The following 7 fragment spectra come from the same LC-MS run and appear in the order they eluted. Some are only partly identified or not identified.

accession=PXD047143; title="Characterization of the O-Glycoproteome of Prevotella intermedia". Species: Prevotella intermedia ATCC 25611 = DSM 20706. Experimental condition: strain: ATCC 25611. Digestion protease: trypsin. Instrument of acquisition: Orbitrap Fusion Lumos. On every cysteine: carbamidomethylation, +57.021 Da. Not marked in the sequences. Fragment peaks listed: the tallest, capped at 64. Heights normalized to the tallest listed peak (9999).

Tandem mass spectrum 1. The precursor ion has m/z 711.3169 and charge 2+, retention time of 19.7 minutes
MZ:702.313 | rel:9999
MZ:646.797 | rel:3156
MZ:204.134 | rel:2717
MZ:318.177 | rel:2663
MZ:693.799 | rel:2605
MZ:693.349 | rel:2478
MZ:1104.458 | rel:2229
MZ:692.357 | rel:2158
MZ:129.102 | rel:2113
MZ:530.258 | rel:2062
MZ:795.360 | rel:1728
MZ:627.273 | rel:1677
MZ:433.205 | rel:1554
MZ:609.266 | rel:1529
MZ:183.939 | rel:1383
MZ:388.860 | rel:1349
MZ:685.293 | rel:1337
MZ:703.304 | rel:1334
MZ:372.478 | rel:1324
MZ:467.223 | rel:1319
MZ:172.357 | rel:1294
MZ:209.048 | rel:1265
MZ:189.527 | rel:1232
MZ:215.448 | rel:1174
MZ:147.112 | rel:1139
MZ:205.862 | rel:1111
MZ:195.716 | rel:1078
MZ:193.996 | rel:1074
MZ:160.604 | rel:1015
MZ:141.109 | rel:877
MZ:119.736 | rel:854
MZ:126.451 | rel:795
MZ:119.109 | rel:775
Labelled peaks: 147.112 (y1) | 204.134 (y2) | 318.177 (y3) | 433.205 (y4) | 795.360 (y7) | 646.797 (y11++) | 627.273 (b5) | 1104.458 (b9) | 129.102 (y1-H2O) | 609.266 (b5-H2O) | 702.313 (precursor-H2O++)
Suggested sequence: EPERN[+0.9840]NFTDNGK
Est. probability: 95%
Also possible: nothing close
Formula: C58H88N18O24
Share of listed intensity explained: 51%

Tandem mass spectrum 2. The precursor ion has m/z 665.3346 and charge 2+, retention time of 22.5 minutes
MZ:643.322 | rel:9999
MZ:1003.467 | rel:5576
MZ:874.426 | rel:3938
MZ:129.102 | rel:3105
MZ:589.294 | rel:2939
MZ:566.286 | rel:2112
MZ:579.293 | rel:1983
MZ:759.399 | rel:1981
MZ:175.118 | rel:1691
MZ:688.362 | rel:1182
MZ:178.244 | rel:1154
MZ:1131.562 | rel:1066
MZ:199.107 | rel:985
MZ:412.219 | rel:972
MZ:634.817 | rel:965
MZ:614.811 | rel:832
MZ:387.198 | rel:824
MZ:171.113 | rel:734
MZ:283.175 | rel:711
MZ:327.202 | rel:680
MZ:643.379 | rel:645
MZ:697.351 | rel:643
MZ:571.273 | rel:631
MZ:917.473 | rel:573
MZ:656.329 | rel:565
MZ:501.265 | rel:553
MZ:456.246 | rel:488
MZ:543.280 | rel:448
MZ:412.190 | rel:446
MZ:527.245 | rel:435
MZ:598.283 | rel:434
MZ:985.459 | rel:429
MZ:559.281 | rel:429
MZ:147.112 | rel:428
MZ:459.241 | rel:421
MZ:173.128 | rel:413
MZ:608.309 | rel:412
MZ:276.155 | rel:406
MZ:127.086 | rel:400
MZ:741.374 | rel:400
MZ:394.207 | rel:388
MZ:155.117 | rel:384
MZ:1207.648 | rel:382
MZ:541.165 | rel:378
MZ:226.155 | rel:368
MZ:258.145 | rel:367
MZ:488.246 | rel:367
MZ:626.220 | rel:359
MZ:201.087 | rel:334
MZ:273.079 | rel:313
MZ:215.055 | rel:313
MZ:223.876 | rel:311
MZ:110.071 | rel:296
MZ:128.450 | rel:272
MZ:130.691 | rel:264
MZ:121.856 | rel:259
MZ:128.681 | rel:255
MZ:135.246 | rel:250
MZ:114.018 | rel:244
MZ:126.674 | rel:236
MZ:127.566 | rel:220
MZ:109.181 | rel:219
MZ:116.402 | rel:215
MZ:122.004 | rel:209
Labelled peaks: 175.118 (y1) | 387.198 (y3) | 488.246 (y4) | 589.294 (y5) | 688.362 (y6) | 759.399 (y7) | 874.426 (y8) | 1003.467 (y9) | 1131.562 (y10) | 566.286 (y10++) | 199.107 (b2) | 327.202 (b3) | 456.246 (b4) | 571.273 (b5) | 741.374 (b7) | 985.459 (y9-H2O) | 171.113 (a2) | 543.280 (a5) | 656.329 (precursor-H2O++) | 258.145 (int(KE))
Suggested sequence: [+26.0157]-TAKEDAVTTPDR
Est. probability: 70%
Also possible: nothing close

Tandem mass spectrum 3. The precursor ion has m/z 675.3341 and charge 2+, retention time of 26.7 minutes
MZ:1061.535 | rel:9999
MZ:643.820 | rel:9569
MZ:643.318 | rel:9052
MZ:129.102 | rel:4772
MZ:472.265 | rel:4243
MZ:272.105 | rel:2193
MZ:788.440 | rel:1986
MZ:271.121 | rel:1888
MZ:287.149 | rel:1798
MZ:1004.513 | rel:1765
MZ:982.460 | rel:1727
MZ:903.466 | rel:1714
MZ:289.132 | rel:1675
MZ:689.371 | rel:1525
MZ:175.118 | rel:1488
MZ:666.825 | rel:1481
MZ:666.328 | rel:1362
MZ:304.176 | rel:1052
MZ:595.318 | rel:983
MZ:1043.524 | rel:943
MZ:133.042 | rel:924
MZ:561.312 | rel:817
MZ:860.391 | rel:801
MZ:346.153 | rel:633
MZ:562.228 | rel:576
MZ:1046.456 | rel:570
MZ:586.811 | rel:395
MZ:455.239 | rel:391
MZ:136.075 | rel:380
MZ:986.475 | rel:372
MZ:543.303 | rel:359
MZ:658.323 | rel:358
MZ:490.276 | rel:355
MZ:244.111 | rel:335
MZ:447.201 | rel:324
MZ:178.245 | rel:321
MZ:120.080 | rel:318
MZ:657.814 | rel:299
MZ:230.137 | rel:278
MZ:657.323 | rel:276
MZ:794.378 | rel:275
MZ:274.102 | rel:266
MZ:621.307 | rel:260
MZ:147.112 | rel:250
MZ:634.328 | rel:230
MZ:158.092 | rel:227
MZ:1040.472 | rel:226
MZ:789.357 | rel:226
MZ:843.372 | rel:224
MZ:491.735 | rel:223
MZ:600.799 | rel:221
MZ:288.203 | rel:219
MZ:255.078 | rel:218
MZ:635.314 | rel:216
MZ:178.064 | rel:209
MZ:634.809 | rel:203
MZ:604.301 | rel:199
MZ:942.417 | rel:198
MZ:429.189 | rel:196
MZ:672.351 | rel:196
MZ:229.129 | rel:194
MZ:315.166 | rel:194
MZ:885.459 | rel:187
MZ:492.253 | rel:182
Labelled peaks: 175.118 (y1) | 288.203 (y2) | 490.276 (y3) | 561.312 (y4) | 689.371 (y5) | 788.440 (y6) | 903.466 (y7) | 1004.513 (y8) | 1061.535 (y9) | 595.318 (y10++) | 289.132 (b2) | 346.153 (b3) | 447.201 (b4) | 562.228 (b5) | 789.357 (b7) | 860.391 (b8) | 158.092 (y1-NH3) | 472.265 (y3-H2O) | 543.303 (y4-H2O) | 672.351 (y5-NH3) | 885.459 (y7-H2O) | 1043.524 (y9-H2O) | 586.811 (y10-NH3++) | 271.121 (b2-H2O) | 272.105 (b2-NH3) | 429.189 (b4-H2O) | 843.372 (b8-NH3) | 133.042 (a1) | 666.328 (precursor-H2O++) | 666.825 (precursor-NH3++) | 274.102 (int(GTD))
Suggested sequence: CKGTDVQAW[+15.9949]IR
Est. probability: 75%
Also possible: nothing close

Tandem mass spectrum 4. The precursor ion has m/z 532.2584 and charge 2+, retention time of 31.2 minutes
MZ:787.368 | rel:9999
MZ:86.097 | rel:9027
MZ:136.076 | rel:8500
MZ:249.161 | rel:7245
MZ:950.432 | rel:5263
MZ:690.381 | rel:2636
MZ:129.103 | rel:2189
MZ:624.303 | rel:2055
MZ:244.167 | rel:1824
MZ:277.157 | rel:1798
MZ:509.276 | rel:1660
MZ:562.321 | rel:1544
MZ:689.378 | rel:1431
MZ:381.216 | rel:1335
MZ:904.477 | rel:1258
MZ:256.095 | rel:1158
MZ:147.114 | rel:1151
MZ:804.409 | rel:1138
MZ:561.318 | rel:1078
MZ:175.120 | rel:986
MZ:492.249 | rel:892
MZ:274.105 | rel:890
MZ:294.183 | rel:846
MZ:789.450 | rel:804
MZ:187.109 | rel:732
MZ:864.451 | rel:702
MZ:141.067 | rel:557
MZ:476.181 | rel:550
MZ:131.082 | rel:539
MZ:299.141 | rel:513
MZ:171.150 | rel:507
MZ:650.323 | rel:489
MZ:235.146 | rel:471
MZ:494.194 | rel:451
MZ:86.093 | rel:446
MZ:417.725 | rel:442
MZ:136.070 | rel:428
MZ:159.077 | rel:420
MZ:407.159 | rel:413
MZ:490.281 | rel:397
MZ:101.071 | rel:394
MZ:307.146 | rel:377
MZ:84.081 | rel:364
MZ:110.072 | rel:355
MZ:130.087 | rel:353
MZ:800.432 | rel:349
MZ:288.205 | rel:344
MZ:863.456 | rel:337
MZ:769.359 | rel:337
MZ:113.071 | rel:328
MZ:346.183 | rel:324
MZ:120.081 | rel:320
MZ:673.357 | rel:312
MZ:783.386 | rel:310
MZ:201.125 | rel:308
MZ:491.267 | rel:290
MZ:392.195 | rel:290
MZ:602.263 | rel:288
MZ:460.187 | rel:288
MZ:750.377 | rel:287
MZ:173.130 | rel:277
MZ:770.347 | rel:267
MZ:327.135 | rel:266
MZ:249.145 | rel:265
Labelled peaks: 147.114 (y1) | 294.183 (y2) | 381.216 (y3) | 509.276 (y4) | 624.303 (y5) | 787.368 (y6) | 950.432 (y7) | 277.157 (b2) | 770.347 (b6) | 129.103 (y1-H2O) | 130.087 (y1-NH3) | 491.267 (y4-H2O) | 492.249 (y4-NH3) | 769.359 (y6-H2O) | 249.161 (a2) | 299.141 (int(YY-CO)) | 327.135 (int(YY)) | 407.159 (int(YDQ)) | 494.194 (int(YDQS)) | 84.081 (imm. K-NH3) | 86.097 (imm. L/I) | 101.071 (imm. Q) | 120.081 (imm. F) | 136.076 (imm. Y)
Suggested sequence: IYYDQSFK
Est. probability: 99%
Also possible: nothing close
Formula: C51H70N10O15
Share of listed intensity explained: 68%

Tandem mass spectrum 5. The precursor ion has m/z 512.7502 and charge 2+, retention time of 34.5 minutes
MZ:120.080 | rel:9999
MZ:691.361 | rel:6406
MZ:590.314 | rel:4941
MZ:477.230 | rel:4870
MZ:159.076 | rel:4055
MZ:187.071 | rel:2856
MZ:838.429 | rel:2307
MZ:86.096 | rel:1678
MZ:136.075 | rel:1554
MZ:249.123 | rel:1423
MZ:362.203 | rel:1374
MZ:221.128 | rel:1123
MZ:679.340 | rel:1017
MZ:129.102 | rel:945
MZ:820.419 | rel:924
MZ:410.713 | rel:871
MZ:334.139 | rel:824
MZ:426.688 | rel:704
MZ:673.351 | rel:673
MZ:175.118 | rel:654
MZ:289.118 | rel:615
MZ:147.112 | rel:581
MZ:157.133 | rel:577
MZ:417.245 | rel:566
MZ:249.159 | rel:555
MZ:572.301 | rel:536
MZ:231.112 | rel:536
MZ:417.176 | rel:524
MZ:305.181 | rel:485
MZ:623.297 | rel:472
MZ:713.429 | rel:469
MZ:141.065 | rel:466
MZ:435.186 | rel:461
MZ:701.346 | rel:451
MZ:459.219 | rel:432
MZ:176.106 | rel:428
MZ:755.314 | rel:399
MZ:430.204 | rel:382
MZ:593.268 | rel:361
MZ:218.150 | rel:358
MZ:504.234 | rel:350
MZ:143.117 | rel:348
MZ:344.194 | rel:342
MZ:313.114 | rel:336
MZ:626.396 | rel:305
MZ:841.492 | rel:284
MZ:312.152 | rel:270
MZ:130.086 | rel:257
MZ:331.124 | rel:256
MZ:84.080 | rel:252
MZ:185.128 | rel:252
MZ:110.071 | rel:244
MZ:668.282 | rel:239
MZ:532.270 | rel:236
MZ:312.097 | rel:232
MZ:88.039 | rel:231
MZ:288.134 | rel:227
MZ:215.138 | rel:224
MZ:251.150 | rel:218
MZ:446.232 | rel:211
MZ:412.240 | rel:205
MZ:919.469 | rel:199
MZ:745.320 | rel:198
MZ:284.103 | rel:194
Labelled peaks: 147.112 (y1) | 218.150 (y2) | 305.181 (y3) | 362.203 (y4) | 477.230 (y5) | 590.314 (y6) | 691.361 (y7) | 838.429 (y8) | 187.071 (b2) | 334.139 (b3) | 435.186 (b4) | 129.102 (y1-H2O) | 130.086 (y1-NH3) | 344.194 (y4-H2O) | 459.219 (y5-H2O) | 572.301 (y6-H2O) | 673.351 (y7-H2O) | 820.419 (y8-H2O) | 410.713 (y8-H2O++) | 446.232 (y9-H2O++) | 417.176 (b4-H2O) | 88.039 (a1) | 159.076 (a2) | 504.234 (precursor-NH3++) | 215.138 (int(TL)) | 221.128 (int(FT-CO)) | 231.112 (int(FT-H2O)) | 249.123 (int(FT)) | 331.124 (int(N[+0.9840]GSA)) | 84.080 (imm. K-NH3) | 86.096 (imm. L/I) | 120.080 (imm. F)
Suggested sequence: DAFTLN[+0.9840]GSAK
Est. probability: 99%
Also possible: nothing close
Formula: C44H69N11O17
Share of listed intensity explained: 79%

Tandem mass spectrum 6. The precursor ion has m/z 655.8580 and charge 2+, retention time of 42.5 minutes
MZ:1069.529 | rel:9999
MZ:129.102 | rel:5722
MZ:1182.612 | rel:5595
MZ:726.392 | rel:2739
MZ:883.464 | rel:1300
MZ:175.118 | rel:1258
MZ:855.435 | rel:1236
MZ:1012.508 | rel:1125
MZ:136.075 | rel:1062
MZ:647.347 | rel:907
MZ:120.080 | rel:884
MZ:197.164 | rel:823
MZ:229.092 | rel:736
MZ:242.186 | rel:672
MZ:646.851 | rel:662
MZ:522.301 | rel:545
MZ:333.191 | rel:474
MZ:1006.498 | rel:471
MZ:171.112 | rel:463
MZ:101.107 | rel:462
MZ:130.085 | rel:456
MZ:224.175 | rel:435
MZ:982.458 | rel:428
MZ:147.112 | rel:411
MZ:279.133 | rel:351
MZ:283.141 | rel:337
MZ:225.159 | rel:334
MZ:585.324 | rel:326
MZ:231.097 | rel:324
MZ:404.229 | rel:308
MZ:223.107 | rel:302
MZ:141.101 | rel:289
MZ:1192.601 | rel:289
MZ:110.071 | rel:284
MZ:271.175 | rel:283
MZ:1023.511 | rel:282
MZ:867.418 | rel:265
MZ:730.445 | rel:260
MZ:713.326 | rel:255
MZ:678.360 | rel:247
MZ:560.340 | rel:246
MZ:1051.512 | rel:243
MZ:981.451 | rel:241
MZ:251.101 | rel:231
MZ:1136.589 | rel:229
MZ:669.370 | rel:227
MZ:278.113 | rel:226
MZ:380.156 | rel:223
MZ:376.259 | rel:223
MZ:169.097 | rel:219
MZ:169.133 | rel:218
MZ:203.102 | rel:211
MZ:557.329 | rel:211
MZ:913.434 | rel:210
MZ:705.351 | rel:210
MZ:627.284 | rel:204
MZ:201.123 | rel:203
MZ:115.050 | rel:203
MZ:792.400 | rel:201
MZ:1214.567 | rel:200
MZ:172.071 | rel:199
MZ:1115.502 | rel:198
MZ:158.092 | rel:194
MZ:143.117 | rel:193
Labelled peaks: 175.118 (y1) | 522.301 (y4) | 669.370 (y5) | 726.392 (y6) | 1012.508 (y8) | 1069.529 (y9) | 1182.612 (y10) | 242.186 (b2) | 585.324 (b5) | 1023.511 (b9) | 1136.589 (b10) | 158.092 (y1-NH3) | 271.175 (y2-NH3) | 1051.512 (y9-H2O) | 224.175 (b2-H2O) | 225.159 (b2-NH3) | 101.107 (a1) | 557.329 (a5) | 646.851 (precursor-H2O++) | 647.347 (precursor-NH3++) | 143.117 (int(LG-CO)) | 171.112 (int(LG)) | 120.080 (imm. F)
Suggested sequence: KLGE[+14.0157]E[+14.0157]GFSFLR
Est. probability: 90%
Also possible: nothing close
Formula: C61H95N15O17
Share of listed intensity explained: 58%

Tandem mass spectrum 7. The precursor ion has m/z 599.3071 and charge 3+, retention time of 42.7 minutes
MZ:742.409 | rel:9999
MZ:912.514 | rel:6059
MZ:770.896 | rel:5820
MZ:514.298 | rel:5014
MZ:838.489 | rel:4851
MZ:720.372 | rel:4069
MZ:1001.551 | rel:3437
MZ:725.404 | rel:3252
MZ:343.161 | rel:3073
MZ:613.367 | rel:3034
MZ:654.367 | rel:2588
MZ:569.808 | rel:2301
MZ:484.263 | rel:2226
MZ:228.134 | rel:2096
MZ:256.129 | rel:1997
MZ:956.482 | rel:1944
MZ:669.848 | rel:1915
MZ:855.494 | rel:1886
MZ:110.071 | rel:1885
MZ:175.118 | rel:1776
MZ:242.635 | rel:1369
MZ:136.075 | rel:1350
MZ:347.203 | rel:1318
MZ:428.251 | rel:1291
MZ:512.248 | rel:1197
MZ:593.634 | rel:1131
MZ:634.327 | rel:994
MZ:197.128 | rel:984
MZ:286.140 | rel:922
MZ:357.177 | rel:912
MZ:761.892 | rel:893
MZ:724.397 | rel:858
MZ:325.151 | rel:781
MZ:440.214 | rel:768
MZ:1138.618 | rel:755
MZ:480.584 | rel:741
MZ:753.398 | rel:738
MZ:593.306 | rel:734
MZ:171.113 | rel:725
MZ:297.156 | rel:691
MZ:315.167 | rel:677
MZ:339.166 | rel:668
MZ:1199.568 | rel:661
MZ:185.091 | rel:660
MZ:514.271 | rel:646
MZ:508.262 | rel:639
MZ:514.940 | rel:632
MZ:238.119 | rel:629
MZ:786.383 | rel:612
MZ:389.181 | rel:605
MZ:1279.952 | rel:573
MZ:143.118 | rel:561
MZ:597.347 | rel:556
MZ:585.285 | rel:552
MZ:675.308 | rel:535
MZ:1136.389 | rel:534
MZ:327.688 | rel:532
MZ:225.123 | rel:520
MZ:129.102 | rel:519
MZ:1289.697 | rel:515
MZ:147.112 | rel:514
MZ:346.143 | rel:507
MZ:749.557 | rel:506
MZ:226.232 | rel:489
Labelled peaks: 175.118 (y1) | 347.203 (y3) | 484.263 (y4) | 242.635 (y4++) | 597.347 (y5) | 654.367 (y6) | 327.688 (y6++) | 725.404 (y7) | 838.489 (y8) | 1001.551 (y9) | 1138.618 (y10) | 569.808 (y10++) | 634.327 (y11++) | 669.848 (y12++) | 720.372 (y13++) | 480.584 (y13+++) | 770.896 (y14++) | 514.271 (y14+++) | 256.129 (b2) | 357.177 (b3) | 1199.568 (b11) | 761.892 (y14-H2O++) | 238.119 (b2-H2O) | 339.166 (b3-H2O) | 440.214 (b4-H2O) | 389.181 (b7-H2O++) | 228.134 (a2) | 593.306 (precursor-H2O+++) | 593.634 (precursor-NH3+++) | 143.118 (int(GI-CO)) | 171.113 (int(GI)) | 110.071 (imm. H) | 136.075 (imm. Y)
Suggested sequence: [+27.9949]-NITTAEHYLAGIHATR
Est. probability: 85%
Also possible: nothing close
Formula: C78H122N24O25
Share of listed intensity explained: 54%